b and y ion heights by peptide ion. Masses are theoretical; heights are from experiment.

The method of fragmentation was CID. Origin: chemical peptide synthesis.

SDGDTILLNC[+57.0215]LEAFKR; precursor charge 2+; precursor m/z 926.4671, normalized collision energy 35
1037.520[100%] <y8>
825.438[87%] <y14++>
1263.688[80%] <y10>
1150.604[77%] <y9>
739.413[60%] <y12++>
521.319[23%] <y4>
763.446[19%] <y6>
650.362[18%] <y5>
702.330[14%] <b7>
815.415[13%] <b8>
450.282[12%] <y3>
589.246[11%] <b6>
632.348[11%] <y10++>
1376.772[10%] <y11>
375.115[8%] <b4>
688.890[7%] <y11++>
1089.488[6%] <b10>
476.162[6%] <b5>
1331.615[4%] <b12>
303.214[4%] <y2>
839.411[4%] <b15++>
1202.572[4%] <b11>
1402.652[3%] <b13>
1677.815[3%] <b15>
1549.720[3%] <b14>
575.805[2%] <y9++>
519.263[2%] <y8++>
1477.820[2%] <y12>
1592.846[1%] <y13>
1649.868[1%] <y14>
929.457[1%] <b9>
923.477[1%] <y7>
260.088[1%] <b3>

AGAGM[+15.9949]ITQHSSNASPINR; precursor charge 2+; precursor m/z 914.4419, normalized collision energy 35
499.299[100%] <y4>
1311.640[97%] <y12>
1082.534[96%] <y10>
945.475[77%] <y9>
850.413[74%] <y16++>
586.262[51%] <b12++>
586.331[51%] <y5>
858.443[46%] <y8>
1329.585[44%] <b14>
517.244[44%] <b6>
1210.592[28%] <y11>
1242.553[28%] <b13>
657.368[26%] <y6>
814.894[25%] <y15++>
771.411[19%] <y7>
1171.516[16%] <b12>
746.350[15%] <b8>
770.365[14%] <b16++>
1424.724[13%] <y13>
712.866[11%] <y13++>
970.441[11%] <b10>
1539.722[11%] <b16>
1653.765[9%] <b17>
289.162[7%] <y2>
786.383[7%] <y14++>
827.386[7%] <b17++>
656.324[6%] <y12++>
529.240[6%] <b11++>
618.292[6%] <b7>
404.160[4%] <b5>
402.246[3%] <y3>
665.296[3%] <b14++>
605.800[2%] <y11++>
1057.473[2%] <b11>
1699.818[2%] <y16>
713.823[2%] <b15++>
257.124[1%] <b4>
621.780[1%] <b13++>
1571.760[1%] <y14>

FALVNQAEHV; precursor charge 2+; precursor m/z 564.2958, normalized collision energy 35
697.326[100%] <y6>
455.225[48%] <y4>
455.243[48%] <y8++>
796.395[46%] <y7>
909.479[36%] <y8>
332.197[30%] <b3>
431.265[21%] <b4>
219.113[20%] <b2>
505.756[11%] <b9++>
583.283[7%] <y5>
255.145[5%] <y2>
384.188[5%] <y3>
673.367[5%] <b6>
545.308[3%] <b5>
873.446[3%] <b8>
980.516[3%] <y9>
490.762[3%] <y9++>
744.404[2%] <b7>
398.701[2%] <y7++>
349.167[1%] <y6++>
1010.505[1%] <b9>
292.145[1%] <y5++>

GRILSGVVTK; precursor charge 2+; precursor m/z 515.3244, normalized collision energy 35
782.488[100%] <b8>
683.420[51%] <b7>
248.160[36%] <y2>
883.536[34%] <b9>
442.272[15%] <b9++>
347.229[13%] <y3>
816.519[10%] <y8>
590.351[7%] <y6>
584.352[5%] <b6>
703.435[5%] <y7>
503.319[4%] <y5>
214.130[4%] <b2>
440.298[4%] <b4>
342.214[3%] <b7++>
391.748[2%] <b8++>
527.330[2%] <b5>
486.814[2%] <y9++>
147.113[2%] <y1>
446.297[1%] <y4>
327.214[1%] <b3>
252.163[1%] <y5++>
352.221[1%] <y7++>
408.763[1%] <y8++>
264.169[1%] <b5++>

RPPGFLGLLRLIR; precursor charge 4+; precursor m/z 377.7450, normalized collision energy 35
420.793[100%] <y7++>
334.698[96%] <b6++>
477.335[43%] <y8++>
318.559[30%] <y8+++>
418.940[19%] <y11+++>
555.304[18%] <b5>
335.740[18%] <y5++>
367.582[17%] <y9+++>
363.208[14%] <b7++>
408.235[13%] <b4>
278.156[9%] <b5++>
419.750[9%] <b8++>
254.161[8%] <b2>
392.282[6%] <y6++>
550.869[5%] <y9++>
261.857[4%] <y6+++>
579.380[3%] <y10++>
204.621[2%] <b4++>
279.198[2%] <y4++>
668.388[1%] <b6>
175.119[1%] <y1>
176.111[1%] <b3++>
557.388[1%] <y4>
288.203[1%] <y2>
351.214[1%] <b3>
201.147[1%] <y3++>
554.343[1%] <b10++>
445.287[1%] <b12+++>
451.291[1%] <y12+++>
224.162[1%] <y5+++>
386.589[1%] <y10+++>
401.287[1%] <y3>
725.409[1%] <b7>
627.906[1%] <y11++>
670.472[1%] <y5>
667.427[1%] <b12++>
676.432[1%] <y12++>
127.584[1%] <b2++>
186.468[1%] <y4+++>
476.292[1%] <b9++>
610.885[1%] <b11++>

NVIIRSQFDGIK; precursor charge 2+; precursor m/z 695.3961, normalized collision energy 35
1073.574[100%] <b9>
317.218[42%] <y3>
1243.679[32%] <b11>
1130.595[19%] <b10>
588.840[17%] <y10++>
1063.589[11%] <y9>
1176.674[10%] <y10>
811.478[10%] <b7>
794.404[9%] <y7>
958.547[8%] <b8>
950.505[8%] <y8>
327.203[7%] <b3>
596.388[7%] <b5>
432.245[7%] <y4>
579.314[6%] <y5>
638.375[5%] <y11++>
622.343[5%] <b11++>
565.801[4%] <b10++>
214.119[3%] <b2>
683.420[3%] <b6>
260.197[2%] <y2>
532.298[2%] <y9++>
440.287[1%] <b4>
707.372[1%] <y6>
479.777[1%] <b8++>
406.243[1%] <b7++>
354.190[1%] <y6++>
397.706[1%] <y7++>
342.214[1%] <b6++>

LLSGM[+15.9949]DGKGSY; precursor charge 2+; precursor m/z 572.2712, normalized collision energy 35
917.367[100%] <y9>
459.187[28%] <y9++>
227.175[22%] <b2>
962.461[17%] <b10>
830.335[15%] <y8>
481.734[13%] <b10++>
515.729[10%] <y10++>
511.251[10%] <y5>
818.408[10%] <b8>
626.278[9%] <y6>
182.081[8%] <y1>
314.207[6%] <b3>
633.291[5%] <b6>
773.313[5%] <y7>
875.429[4%] <b9>
387.160[4%] <y7++>
269.113[3%] <y2>
326.135[3%] <y3>
518.264[3%] <b5>
454.230[2%] <y4>
1030.451[2%] <y10>
371.229[1%] <b4>
415.671[1%] <y8++>
438.218[1%] <b9++>
690.313[1%] <b7>
409.707[1%] <b8++>
313.643[1%] <y6++>
256.129[1%] <y5++>

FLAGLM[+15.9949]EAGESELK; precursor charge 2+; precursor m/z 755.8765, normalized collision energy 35
625.800[100%] <y12++>
1009.451[51%] <y9>
1179.556[45%] <y11>
662.336[36%] <y6>
1250.593[35%] <y12>
862.415[29%] <y8>
733.373[26%] <y7>
1251.556[23%] <b12>
476.271[20%] <y4>
261.160[13%] <b2>
1122.514[12%] <b11>
1122.535[12%] <y10>
1035.482[11%] <b10>
849.417[11%] <b8>
682.342[10%] <y13++>
502.302[10%] <b5>
389.218[10%] <b4>
389.239[10%] <y3>
649.338[8%] <b6>
332.197[7%] <b3>
605.314[7%] <y5>
1364.640[6%] <b13>
260.197[6%] <y2>
778.380[6%] <b7>
505.229[6%] <y9++>
590.282[3%] <y11++>
906.439[3%] <b9>
561.771[3%] <y10++>
367.190[1%] <y7++>

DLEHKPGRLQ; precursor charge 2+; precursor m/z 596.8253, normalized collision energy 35
570.336[100%] <y5>
623.315[25%] <b5>
539.312[22%] <y9++>
698.431[22%] <y6>
418.248[22%] <y7++>
495.220[20%] <b4>
523.791[9%] <b9++>
467.249[8%] <b8++>
473.283[7%] <y4>
835.490[5%] <y7>
482.770[3%] <y8++>
1046.574[2%] <b9>
933.490[1%] <b8>
349.719[1%] <y6++>
720.367[1%] <b6>
964.532[1%] <y8>
358.161[1%] <b3>
416.262[1%] <y3>
260.160[1%] <y2>
229.118[1%] <b2>
777.389[1%] <b7>
312.161[1%] <b5++>
285.672[1%] <y5++>
389.198[1%] <b7++>
1077.616[1%] <y9>

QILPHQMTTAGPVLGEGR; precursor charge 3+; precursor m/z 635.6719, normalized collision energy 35
418.204[100%] <y4>
727.364[91%] <y14++>
727.410[91%] <y7>
784.431[85%] <y8>
364.208[50%] <y7++>
531.289[46%] <y5>
744.406[45%] <b14++>
832.433[41%] <y16++>
775.891[26%] <y15++>
392.719[24%] <y8++>
855.468[24%] <y9>
561.292[23%] <b10++>
589.803[19%] <b11++>
687.864[17%] <b13++>
956.516[13%] <y10>
1178.599[11%] <b11>
232.140[10%] <y2>
1057.564[8%] <y11>
361.183[8%] <y3>
525.774[8%] <b9++>
478.762[7%] <y10++>
772.916[7%] <b15++>
428.238[5%] <y9++>
658.835[5%] <y13++>
630.357[5%] <y6>
529.285[5%] <y11++>
1121.577[5%] <b10>
475.250[4%] <b8++>
837.438[4%] <b16++>
1188.604[4%] <y12>
242.150[4%] <b2>
355.234[3%] <b3>
949.492[2%] <b8>
717.404[2%] <b6>
1050.540[2%] <b9>
848.445[2%] <b7>
452.287[2%] <b4>
594.806[2%] <y12++>
424.726[2%] <b7++>
359.206[2%] <b6++>
315.682[1%] <y6++>
266.148[1%] <y5++>
295.176[1%] <b5++>
1316.663[1%] <y13>
209.606[1%] <y4++>
1374.720[1%] <b13>
638.329[1%] <b12++>
1275.651[1%] <b12>

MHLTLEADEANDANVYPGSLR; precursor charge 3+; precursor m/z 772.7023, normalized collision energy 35
692.373[100%] <y6>
812.867[89%] <b15++>
529.309[84%] <y5>
894.399[53%] <b16++>
905.484[32%] <y8>
706.312[22%] <b13++>
791.441[20%] <y7>
670.793[18%] <b12++>
976.521[7%] <y9>
796.371[7%] <y15++>
796.402[7%] <b7>
613.280[6%] <b11++>
725.365[6%] <b6>
346.690[5%] <y6++>
911.429[5%] <b8>
1111.509[4%] <b10>
556.258[4%] <b10++>
432.257[3%] <y4>
603.299[3%] <y11++>
265.158[3%] <y5++>
1091.548[3%] <y10>
483.238[3%] <b4>
596.323[3%] <b5>
1040.472[3%] <b9>
1225.552[2%] <b11>
942.925[2%] <b17++>
703.339[2%] <y13++>
1205.591[2%] <y11>
1093.030[2%] <y20++>
971.436[2%] <b18++>
520.740[2%] <b9++>
1340.579[2%] <b12>
269.107[2%] <b2>
288.203[2%] <y2>
1411.616[1%] <b13>
456.218[1%] <b8++>
375.235[1%] <y3>
1071.494[1%] <b20++>
638.818[1%] <y12++>
1024.500[1%] <y19++>
546.278[1%] <y10++>
382.191[1%] <b3>
860.892[1%] <y16++>
242.123[1%] <b4++>
1276.628[1%] <y12>
396.224[1%] <y7++>
363.186[1%] <b6++>
1624.727[1%] <b15>
1525.659[1%] <b14>
1787.791[1%] <b16>